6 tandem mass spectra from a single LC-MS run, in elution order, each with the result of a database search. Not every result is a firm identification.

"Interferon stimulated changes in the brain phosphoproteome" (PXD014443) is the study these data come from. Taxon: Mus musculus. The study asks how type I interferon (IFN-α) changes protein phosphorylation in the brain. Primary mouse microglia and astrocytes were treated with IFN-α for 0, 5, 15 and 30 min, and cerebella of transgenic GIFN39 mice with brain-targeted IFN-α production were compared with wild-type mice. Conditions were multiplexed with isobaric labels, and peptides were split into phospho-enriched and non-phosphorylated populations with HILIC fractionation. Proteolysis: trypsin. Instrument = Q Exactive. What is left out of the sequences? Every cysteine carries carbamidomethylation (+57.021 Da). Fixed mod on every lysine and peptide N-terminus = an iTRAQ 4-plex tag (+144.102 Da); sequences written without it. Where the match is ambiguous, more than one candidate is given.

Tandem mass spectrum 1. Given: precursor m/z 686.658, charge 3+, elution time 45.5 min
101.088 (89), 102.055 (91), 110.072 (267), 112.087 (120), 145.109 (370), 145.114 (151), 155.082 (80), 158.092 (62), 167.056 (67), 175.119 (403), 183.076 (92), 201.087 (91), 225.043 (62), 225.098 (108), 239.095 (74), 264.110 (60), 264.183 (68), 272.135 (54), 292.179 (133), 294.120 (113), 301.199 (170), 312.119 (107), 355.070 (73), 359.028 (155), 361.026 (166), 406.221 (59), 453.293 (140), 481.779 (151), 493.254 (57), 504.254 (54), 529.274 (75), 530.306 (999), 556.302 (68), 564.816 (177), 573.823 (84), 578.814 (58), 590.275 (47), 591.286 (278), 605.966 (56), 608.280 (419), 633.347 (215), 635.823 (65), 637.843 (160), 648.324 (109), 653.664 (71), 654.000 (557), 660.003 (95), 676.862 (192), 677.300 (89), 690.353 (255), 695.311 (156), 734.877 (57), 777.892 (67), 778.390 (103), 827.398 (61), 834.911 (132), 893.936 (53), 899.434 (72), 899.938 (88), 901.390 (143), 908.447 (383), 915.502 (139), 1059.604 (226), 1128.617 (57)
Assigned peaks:
- y1 +R, 175.119
- y4 +SQN, 504.254
- y5 +S, 591.286
- y6 +V, 690.353
- y7++ +K, 481.779
- y8 +P, 1059.604
- y8++, 530.306
- b1 +F, 292.179
- b2 +N, 406.221
- b3 +S, 493.254
- b4 +D, 608.280
- b5 +S, 695.311
- y1-NH3, 158.092
- y2-NH3, 272.135
- y9-H3PO4, 1128.617
- y9-H3PO4++, 564.816
- y10-H3PO4++, 633.347
- y11-H3PO4++, 676.862
- y13-H3PO4++, 777.892
- y14-H3PO4++, 834.911
- b4-H2O, 590.275
- b5-H2O, 677.300
- b7-H3PO4, 901.390
- b9-H3PO4++, 635.823
- a1, 264.183
- parent-H3PO4+++, 654.000
- SH internal, 225.098
- immonium H, 110.072
- immonium R-NH3, 112.087
- cleaved tag, 145.109
- y13-H3PO4++ isotope, 778.390
Rank 1: FNSDSHS(ph)PKVSSQNR [99%]

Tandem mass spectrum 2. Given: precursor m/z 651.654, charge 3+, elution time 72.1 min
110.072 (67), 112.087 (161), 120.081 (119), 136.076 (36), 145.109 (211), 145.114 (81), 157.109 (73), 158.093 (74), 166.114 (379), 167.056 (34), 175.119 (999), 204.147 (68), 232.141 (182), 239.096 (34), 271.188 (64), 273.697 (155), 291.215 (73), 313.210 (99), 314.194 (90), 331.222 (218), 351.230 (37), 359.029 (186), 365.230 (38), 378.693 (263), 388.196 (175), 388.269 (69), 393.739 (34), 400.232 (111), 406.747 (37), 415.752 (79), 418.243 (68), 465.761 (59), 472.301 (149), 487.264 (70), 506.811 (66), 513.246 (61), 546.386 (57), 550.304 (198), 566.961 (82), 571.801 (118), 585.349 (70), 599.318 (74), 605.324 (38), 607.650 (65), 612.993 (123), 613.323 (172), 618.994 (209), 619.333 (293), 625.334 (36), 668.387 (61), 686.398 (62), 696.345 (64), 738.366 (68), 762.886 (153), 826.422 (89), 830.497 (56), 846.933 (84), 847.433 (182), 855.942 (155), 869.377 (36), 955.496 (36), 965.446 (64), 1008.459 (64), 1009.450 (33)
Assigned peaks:
- y1 +R, 175.119
- y2 +R, 331.222
- y2++, 166.114
- y5++ +FYD, 378.693
- y8++ +PGD, 513.246
- b1 +S, 232.141
- b3 +VS, 418.243
- y1-H2O, 157.109
- y1-NH3, 158.093
- y2-H2O, 313.210
- y2-NH3, 314.194
- y5-H2O, 738.366
- y8-NH3, 1008.459
- b3-H2O, 400.232
- b5-H2O++, 365.230
- b6-H3PO4, 830.497
- b6-H3PO4++, 415.752
- b9-H3PO4++, 550.304
- b12-H3PO4++, 762.886
- a1, 204.147
- parent-H3PO4+++, 618.994
- immonium R-NH3, 112.087
- immonium F, 120.081
- immonium Y, 136.076
- cleaved tag, 145.109
- parent-H3PO4+++ isotope, 619.333
Rank 1: SVSGKT(ph)PGDFYDRR [75%] / SVS(ph)GKTPGDFYDRR [15%]
Localization is not certain.

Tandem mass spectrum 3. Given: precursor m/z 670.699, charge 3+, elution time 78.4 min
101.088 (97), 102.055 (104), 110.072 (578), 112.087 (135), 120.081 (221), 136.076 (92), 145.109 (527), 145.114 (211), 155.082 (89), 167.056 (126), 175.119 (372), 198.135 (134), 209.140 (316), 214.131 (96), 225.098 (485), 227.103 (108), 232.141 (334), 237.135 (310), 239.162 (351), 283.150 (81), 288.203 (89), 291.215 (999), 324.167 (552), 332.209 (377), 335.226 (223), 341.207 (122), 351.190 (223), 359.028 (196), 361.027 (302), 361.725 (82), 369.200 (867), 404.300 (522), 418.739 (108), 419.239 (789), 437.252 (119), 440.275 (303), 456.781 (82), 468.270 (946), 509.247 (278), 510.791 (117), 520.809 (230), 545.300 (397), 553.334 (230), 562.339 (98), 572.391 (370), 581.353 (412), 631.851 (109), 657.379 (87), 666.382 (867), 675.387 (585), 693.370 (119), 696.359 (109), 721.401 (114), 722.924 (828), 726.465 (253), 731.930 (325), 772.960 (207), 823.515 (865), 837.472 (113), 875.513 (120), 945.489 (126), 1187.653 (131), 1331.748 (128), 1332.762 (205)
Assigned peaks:
- y1 +K, 291.215
- y2 +L, 404.300
- y4 +PA, 572.391
- y5++ +P, 335.226
- y6 +G, 726.465
- y7 +P, 823.515
- b1 +S, 232.141
- b2 +H, 369.200
- b3 +V, 468.270
- b4 +L, 581.353
- b8++, 510.791
- y10-H3PO4++, 553.334
- y12-H3PO4, 1331.748
- y12-H3PO4++, 666.382
- y13-H3PO4++, 722.924
- b2-H2O, 351.190
- b9-H3PO4++, 545.300
- a2, 341.207
- a3, 440.275
- PG internal, 155.082
- HV-CO internal, 209.140
- GR internal, 214.131
- PE internal, 227.103
- HV internal, 237.135
- immonium E, 102.055
- immonium H, 110.072
- immonium R-NH3, 112.087
- cleaved tag, 145.109
- y12-H3PO4 isotope, 1332.762
Rank 1: SHVLPEGRS(ph)PGPPALK [99%]

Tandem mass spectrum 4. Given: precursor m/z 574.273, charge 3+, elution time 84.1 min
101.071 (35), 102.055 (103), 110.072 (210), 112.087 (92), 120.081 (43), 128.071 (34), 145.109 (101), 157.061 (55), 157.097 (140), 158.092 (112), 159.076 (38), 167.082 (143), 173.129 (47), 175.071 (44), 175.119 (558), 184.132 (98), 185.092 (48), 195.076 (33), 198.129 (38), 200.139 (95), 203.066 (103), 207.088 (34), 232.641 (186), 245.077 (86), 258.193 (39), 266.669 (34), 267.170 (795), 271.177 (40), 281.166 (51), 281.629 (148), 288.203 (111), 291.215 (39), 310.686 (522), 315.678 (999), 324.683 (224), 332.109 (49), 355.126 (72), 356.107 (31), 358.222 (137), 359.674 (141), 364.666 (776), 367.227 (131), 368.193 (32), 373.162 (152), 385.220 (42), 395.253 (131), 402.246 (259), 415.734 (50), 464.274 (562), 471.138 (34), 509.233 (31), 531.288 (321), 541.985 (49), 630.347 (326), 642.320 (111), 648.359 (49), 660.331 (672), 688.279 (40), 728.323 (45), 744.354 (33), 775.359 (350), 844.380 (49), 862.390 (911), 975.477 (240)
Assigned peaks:
- y1 +R, 175.119
- y2 +L, 288.203
- y3 +N, 402.246
- y4 +E, 531.288
- y5 +E, 660.331
- y6 +D, 775.359
- y7 +S, 862.390
- y8 +L, 975.477
- b1 +L, 258.193
- b2 +H, 395.253
- b2++, 198.129
- b3++ +S(ph), 281.629
- y1-NH3, 158.092
- y2-NH3, 271.177
- y3-NH3, 385.220
- y5-H2O, 642.320
- y7-H2O, 844.380
- b3-H3PO4, 464.274
- b3-H3PO4++, 232.641
- b4-H3PO4++, 281.166
- b5-H3PO4, 648.359
- b5-H2O, 728.323
- b5-H3PO4++, 324.683
- b5-H2O++, 364.666
- PS-CO internal, 157.097
- PS-H2O internal, 167.082
- SD-CO internal, 175.071
- PS internal, 185.092
- SD internal, 203.066
- DE internal, 245.077
- SDE internal, 332.109
- immonium E, 102.055
- immonium H, 110.072
- immonium R-NH3, 112.087
- cleaved tag, 145.109
Rank 1: LHS(ph)PSLSDEENLR [99%]

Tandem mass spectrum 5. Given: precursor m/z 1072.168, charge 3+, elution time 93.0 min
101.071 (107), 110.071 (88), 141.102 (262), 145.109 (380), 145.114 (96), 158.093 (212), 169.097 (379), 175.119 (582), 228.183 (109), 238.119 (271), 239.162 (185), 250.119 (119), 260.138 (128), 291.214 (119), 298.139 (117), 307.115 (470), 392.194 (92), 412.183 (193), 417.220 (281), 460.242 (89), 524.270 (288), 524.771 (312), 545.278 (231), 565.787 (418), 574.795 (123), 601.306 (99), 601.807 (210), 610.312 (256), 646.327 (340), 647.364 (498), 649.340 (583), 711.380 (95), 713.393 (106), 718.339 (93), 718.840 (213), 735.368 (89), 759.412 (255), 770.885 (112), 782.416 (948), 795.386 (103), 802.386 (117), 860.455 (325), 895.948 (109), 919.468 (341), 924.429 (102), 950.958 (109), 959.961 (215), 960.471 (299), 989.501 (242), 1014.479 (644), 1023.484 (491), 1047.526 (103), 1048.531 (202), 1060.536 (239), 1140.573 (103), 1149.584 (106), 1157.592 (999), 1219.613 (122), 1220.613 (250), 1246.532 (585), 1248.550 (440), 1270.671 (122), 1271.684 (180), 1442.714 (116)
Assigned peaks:
- y1 +R, 175.119
- y4 +GQG, 417.220
- y5 +Q, 545.278
- y6 +T, 646.327
- y7 +L, 759.412
- y8 +T, 860.455
- y9 +E, 989.501
- y10 +A, 1060.536
- y11 +P, 1157.592
- y12 +L, 1270.671
- y14 +GD, 1442.714
- b1 +D, 260.138
- b3 +KD, 647.364
- b6 +SGQ, 919.468
- b6++, 460.242
- b7 +Q, 1047.526
- b7++, 524.270
- b8++ +T, 574.795
- b9 +A, 1219.613
- b9++, 610.312
- y1-NH3, 158.093
- y11-NH3, 1140.573
- b8-H2O++, 565.787
- b9-H2O++, 601.306
- b9-NH3++, 601.807
- b11-H3PO4++, 718.339
- b13-H3PO4++, 802.386
- PA-CO internal, 141.102
- PA internal, 169.097
- PAE internal, 298.139
- PAAGD internal, 412.183
- immonium Q, 101.071
- cleaved tag, 145.109
- b7++ isotope, 524.771
- y12 isotope, 1271.684
Rank 1: DKDSGQQTAM(ox)S(ph)PAAGDLPAETLTQGQGR [98%]

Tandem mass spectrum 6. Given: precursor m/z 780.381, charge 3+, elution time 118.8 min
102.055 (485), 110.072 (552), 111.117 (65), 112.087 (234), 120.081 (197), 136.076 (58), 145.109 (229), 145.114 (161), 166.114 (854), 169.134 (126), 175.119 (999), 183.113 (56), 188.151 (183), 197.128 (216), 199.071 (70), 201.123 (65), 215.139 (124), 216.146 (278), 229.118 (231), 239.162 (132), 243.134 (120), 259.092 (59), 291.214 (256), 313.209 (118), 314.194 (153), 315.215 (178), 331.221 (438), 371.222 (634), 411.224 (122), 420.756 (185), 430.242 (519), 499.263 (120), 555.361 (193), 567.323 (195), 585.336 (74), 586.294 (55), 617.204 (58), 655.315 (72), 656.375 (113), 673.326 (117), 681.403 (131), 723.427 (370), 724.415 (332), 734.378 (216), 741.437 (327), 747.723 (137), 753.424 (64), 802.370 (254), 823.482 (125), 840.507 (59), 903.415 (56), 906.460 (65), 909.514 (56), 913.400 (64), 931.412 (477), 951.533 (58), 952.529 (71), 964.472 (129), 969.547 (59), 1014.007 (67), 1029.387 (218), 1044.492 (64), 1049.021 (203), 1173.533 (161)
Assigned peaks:
- y1 +R, 175.119
- y2 +R, 331.221
- y2++, 166.114
- y6, 741.437
- y6++, 371.222
- y7 +V, 840.507
- y7++, 420.756
- y8 +E, 969.547
- b1 +A, 216.146
- b2 +V, 315.215
- b3 +D, 430.242
- b8, 1029.387
- y2-H2O, 313.209
- y2-NH3, 314.194
- y6-H2O, 723.427
- y6-NH3, 724.415
- y7-NH3, 823.482
- y8-H2O, 951.533
- y8-NH3, 952.529
- y16-H3PO4++, 906.460
- b4-H3PO4, 499.263
- b5-H3PO4, 586.294
- b6-H3PO4, 673.326
- b7-H3PO4, 802.370
- b8-H3PO4, 931.412
- b9-H3PO4, 1044.492
- b10-H3PO4, 1173.533
- a1, 188.151
- parent-H3PO4+++, 747.723
- VP-CO internal, 169.134
- VP internal, 197.128
- EV-CO internal, 201.123
- EI-CO internal, 215.139
- EV internal, 229.118
- EI internal, 243.134
- EE internal, 259.092
- PVVD internal, 411.224
- PVVDR internal, 567.323
- immonium E, 102.055
- immonium R-NH3, 112.087
- cleaved tag, 145.109
Rank 1: AVDS(ph)SSEEIEVEVPVVDRR [50%] / AVDSSS(ph)EEIEVEVPVVDRR [25%] / AVDSS(ph)SEEIEVEVPVVDRR [20%]
Localization is not certain.